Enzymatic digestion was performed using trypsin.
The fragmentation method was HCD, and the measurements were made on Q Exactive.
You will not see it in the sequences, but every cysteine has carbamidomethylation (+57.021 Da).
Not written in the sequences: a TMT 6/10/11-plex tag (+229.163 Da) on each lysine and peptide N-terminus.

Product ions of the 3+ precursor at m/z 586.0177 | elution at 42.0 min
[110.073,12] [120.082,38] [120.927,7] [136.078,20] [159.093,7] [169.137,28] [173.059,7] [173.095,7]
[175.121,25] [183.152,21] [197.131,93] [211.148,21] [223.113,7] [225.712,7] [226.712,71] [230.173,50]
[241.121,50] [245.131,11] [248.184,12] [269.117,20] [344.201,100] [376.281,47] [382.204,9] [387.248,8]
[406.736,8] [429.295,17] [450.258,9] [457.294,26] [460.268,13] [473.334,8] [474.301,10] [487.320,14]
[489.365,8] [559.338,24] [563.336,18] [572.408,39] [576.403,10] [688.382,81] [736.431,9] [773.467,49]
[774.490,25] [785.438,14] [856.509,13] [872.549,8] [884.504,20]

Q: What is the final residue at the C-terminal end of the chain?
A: R, that is, arginine.

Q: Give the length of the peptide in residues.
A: Residues: 13.

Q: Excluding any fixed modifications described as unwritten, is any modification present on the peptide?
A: No modifications to list.

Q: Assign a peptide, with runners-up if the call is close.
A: ETVEPVVPLIFQR (confidence 99%)

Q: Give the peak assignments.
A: 175.121 [y1], 450.258 [y3], 563.336 [y4], 773.467 [y6], 387.248 [y6++], 872.549 [y7], 460.268 [b2], 559.338 [b3], 688.382 [b4], 785.438 [b5], 884.504 [b6], 856.509 [a6], 120.082 [F immonium], 230.173 [whole tag]

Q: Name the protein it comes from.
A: Kinesin-like protein KIN-13B (KIN13B, Q940Y8), residues 237 to 249; the same sequence is also encoded elsewhere (other genes: 1).

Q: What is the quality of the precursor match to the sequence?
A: A theoretical m/z of 586.0117 puts the error at +10.2 ppm.

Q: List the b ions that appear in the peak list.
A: b2, b3, b4, b5 and b6.

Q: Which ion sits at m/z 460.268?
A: At m/z 460.268: b2, corresponding to the first 2 residues (ET), charge 1+.